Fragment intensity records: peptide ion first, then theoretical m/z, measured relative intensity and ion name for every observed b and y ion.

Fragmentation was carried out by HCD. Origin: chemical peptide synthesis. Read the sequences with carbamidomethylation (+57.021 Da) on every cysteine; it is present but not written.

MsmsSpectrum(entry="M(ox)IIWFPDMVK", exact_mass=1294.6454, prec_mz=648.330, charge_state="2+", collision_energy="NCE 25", peakList={
    147.1128: (4, "y1"),
    246.1812: (1, "y2"),
    261.1267: (52, "b2"),
    374.2108: (64, "b3"),
    377.2217: (2, "y3"),
    518.2703: (4, "y8++"),
    560.2901: (10, "b4"),
    589.3014: (29, "y5"),
    707.3585: (5, "b5"),
    736.3698: (34, "y6"),
    922.4492: (100, "y7"),
    1035.5332: (82, "y8"),
    1050.4788: (1, "b8"),
    1148.6173: (3, "y9"),
    1149.5471: (1, "b9")
})

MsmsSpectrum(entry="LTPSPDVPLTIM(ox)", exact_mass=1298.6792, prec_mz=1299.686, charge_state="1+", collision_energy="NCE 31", peakList={
    166.0532: (11, "y1"),
    215.1390: (4, "b2"),
    279.1373: (11, "y2"),
    312.1918: (15, "b3"),
    380.1850: (10, "y3"),
    493.2690: (2, "y4"),
    590.3218: (100, "y5"),
    689.3902: (5, "y6"),
    710.3719: (10, "b7"),
    807.4247: (7, "b8"),
    901.4699: (9, "y8"),
    920.5088: (5, "b9"),
    1021.5565: (5, "b10"),
    1085.5547: (10, "y10"),
    1134.6405: (2, "b11")
})

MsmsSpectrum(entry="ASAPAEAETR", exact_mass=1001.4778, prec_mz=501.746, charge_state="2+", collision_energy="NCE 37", peakList={
    159.0764: (12, "b2"),
    175.1190: (10, "y1"),
    276.1666: (39, "y2"),
    327.1663: (1, "b4"),
    387.1931: (77, "y7++"),
    405.2092: (8, "y3"),
    422.7116: (2, "y8++"),
    476.2463: (38, "y4"),
    605.2889: (66, "y5"),
    676.3260: (99, "y6"),
    773.3788: (100, "y7"),
    844.4159: (11, "y8"),
    931.4479: (3, "y9")
})

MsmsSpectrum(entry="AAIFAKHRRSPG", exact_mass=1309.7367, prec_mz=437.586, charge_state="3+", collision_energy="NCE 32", peakList={
    143.0815: (6, "b2"),
    173.0921: (2, "y2"),
    256.1656: (1, "b3"),
    416.2252: (2, "y4"),
    419.2437: (3, "y7++"),
    454.7623: (22, "y8++"),
    528.2965: (100, "y9++"),
    569.8333: (1, "b10++"),
    584.8385: (62, "y10++"),
    620.3571: (26, "y11++")
})